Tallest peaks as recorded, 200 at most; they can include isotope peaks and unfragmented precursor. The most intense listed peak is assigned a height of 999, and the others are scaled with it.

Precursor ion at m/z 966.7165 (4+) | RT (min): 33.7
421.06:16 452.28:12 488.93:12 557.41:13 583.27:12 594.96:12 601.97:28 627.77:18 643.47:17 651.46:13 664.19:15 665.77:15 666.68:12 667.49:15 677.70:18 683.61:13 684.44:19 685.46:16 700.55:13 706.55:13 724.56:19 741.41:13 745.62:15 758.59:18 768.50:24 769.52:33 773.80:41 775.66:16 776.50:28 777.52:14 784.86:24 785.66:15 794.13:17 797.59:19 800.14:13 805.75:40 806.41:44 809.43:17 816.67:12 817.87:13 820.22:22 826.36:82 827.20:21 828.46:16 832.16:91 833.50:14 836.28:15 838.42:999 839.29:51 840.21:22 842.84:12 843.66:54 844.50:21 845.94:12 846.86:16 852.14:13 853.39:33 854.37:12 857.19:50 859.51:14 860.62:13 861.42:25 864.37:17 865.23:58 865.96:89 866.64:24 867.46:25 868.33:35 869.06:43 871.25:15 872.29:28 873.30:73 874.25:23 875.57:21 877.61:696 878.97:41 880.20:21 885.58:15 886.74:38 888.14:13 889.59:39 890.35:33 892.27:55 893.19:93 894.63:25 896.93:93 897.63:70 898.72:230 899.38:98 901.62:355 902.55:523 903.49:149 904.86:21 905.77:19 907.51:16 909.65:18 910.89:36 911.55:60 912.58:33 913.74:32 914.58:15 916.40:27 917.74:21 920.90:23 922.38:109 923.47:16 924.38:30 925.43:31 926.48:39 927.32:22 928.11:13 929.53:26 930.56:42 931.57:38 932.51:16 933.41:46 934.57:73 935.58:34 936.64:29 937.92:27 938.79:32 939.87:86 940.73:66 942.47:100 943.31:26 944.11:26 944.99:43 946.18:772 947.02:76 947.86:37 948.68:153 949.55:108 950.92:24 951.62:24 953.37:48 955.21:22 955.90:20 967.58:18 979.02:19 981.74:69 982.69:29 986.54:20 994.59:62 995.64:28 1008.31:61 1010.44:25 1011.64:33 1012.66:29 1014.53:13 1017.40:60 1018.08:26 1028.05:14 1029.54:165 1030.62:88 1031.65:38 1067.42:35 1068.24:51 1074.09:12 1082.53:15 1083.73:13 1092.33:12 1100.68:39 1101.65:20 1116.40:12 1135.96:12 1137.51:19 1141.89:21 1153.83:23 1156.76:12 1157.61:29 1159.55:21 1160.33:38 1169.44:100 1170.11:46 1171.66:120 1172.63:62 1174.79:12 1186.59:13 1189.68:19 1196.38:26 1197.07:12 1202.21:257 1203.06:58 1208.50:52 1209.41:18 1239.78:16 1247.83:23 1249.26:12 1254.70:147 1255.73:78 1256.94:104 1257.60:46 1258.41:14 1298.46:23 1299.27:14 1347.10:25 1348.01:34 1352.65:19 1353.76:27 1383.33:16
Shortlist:
- IFPPETSASVAAT(+79.97)PPPSTASAPAAVNSSASADKPLSNM(+15.99)K (0.75)
Measured neutral mass: 3862.837 Da
Fragment matches:
y8: 948.68
y26++: 1256.94
y26+++: 838.42
y27+++ +T(+79.97): 898.72
y28+++ +A: 922.38
y29+++ +A: 946.18
y37+++: 1202.21
b10: 1029.54
b11 +A: 1100.68
b12 +A: 1171.66
b13-H3PO4: 1254.70
b17++ or y27-H3PO4+++: 865.96
y18++ or a9: 902.55
precursor-H3PO4++++: 942.47
y8 isotope: 949.55
b12 isotope: 1172.63
b13-H3PO4 isotope: 1255.73

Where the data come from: The sample was obtained from Homo sapiens. Recorded for this sample: strain: HEK293T; material: cells; treatment: bait: MALAT1-targeting guide RNA; method: CARPID proximity labelling, LC-MS/MS. enzyme=trypsin. Fragment tolerance: 0.5 m/z.